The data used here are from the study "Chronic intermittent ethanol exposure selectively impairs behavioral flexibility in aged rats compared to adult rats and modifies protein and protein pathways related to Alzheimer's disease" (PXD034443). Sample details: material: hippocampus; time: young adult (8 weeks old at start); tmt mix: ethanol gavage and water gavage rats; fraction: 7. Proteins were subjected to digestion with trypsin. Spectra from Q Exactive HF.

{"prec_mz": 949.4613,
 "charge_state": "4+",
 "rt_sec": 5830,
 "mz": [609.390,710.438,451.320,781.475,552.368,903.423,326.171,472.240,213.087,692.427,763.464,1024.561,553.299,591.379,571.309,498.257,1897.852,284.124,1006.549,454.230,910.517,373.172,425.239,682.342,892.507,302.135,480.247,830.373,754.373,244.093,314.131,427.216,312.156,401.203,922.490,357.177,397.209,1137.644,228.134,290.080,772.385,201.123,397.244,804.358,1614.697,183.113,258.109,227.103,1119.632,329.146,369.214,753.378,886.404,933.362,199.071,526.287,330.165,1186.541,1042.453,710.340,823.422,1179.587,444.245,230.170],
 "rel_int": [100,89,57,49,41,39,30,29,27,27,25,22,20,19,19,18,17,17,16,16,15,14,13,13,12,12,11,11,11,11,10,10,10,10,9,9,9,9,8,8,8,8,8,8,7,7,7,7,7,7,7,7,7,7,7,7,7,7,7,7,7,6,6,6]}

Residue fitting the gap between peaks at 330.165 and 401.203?
The gap is 71.038, which matches alanine (A), residue mass 71.037.

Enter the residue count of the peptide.
A total of 33 residues.

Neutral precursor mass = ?
Using (m/z − 1.00728) × 4, the mass is 3793.816 Da.

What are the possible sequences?
VTEAAVSNMPEGLTPDLVQEAC[Carbamidomethyl]ESELNEATGTK[TMTpro]
Reliability: 99%

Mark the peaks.
451.320 is y1; 552.368 is y2; 609.390 is y3; 710.438 is y4; 781.475 is y5; 910.517 is y6; 1024.561 is y7; 1137.644 is y8; 201.123 is b2; 330.165 is b3; 401.203 is b4; 472.240 is b5; 571.309 is b6; 772.385 is b8; 903.423 is b9; 1186.541 is b12; 591.379 is y3-H2O; 692.427 is y4-H2O; 763.464 is y5-H2O; 892.507 is y6-H2O; 1006.549 is y7-H2O; 1119.632 is y8-H2O; 183.113 is b2-H2O; 312.156 is b3-H2O; 454.230 is b5-H2O; 553.299 is b6-H2O; 754.373 is b8-H2O; 886.404 is b9-NH3; 444.245 is a5; 213.087 is int PD; 227.103 is int PE; 228.134 is int VQ; 244.093 is int NE; 258.109 is int QE; 284.124 is int PEG; 290.080 is int C[Carbamidomethyl]E; 302.135 is int TEA; 326.171 is int PDL; 329.146 is int QEA; 357.177 is int VQE; 369.214 is int GLTP; 373.172 is int TEAA; 397.209 is int PEGL; 425.239 is int PDLV; 427.216 is int LTPD; 498.257 is int PEGLT; 682.342 is int PDLVQE

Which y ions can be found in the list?
y1, y2, y3, y4, y5, y6, y7 and y8.